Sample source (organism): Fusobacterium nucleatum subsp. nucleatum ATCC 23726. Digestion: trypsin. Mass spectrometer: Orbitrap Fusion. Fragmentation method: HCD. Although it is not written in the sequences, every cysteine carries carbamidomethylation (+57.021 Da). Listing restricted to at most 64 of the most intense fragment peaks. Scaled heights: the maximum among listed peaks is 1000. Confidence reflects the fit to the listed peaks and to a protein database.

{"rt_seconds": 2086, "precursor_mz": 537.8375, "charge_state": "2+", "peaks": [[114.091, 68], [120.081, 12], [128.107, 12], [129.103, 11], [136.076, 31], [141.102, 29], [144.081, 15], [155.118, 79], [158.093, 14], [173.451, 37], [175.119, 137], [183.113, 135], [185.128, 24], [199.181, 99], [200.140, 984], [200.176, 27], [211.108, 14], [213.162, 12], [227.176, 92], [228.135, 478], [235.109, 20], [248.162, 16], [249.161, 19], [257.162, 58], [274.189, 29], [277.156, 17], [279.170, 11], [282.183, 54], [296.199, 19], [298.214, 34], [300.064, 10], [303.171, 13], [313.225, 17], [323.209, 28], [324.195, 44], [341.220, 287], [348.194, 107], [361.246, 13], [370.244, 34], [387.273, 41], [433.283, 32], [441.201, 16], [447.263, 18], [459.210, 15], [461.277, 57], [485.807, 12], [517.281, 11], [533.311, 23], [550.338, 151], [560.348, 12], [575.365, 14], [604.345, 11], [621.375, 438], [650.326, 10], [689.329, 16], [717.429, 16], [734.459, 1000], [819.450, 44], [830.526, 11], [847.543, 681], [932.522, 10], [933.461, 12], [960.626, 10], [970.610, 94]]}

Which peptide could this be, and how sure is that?
NLIIAYIVR (85%) or NLLIAYIVR (15%)
The sequence fits with Ile and with Leu.

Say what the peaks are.
136.076 immonium Y, 158.093 y1-NH3, 175.119 y1, 185.128 internal-IA, 199.181 internal-LI-CO, 200.140 a2, 211.108 b2-NH3, 213.162 internal-IV, 227.176 internal-LI, 228.135 b2, 235.109 internal-AY, 249.161 internal-YI-CO, 257.162 y2-NH3, 274.189 y2, 277.156 internal-YI, 298.214 internal-IIA, 313.225 a3, 323.209 b3-H2O, 324.195 b3-NH3, 341.220 b3, 348.194 internal-IAY, 370.244 y3-NH3, 387.273 y3, 447.263 internal-AYIV, 461.277 internal-IIAY, 533.311 y4-NH3, 550.338 y4, 604.345 y5-NH3, 621.375 y5, 717.429 y6-NH3, 734.459 y6, 847.543 y7, 960.626 y8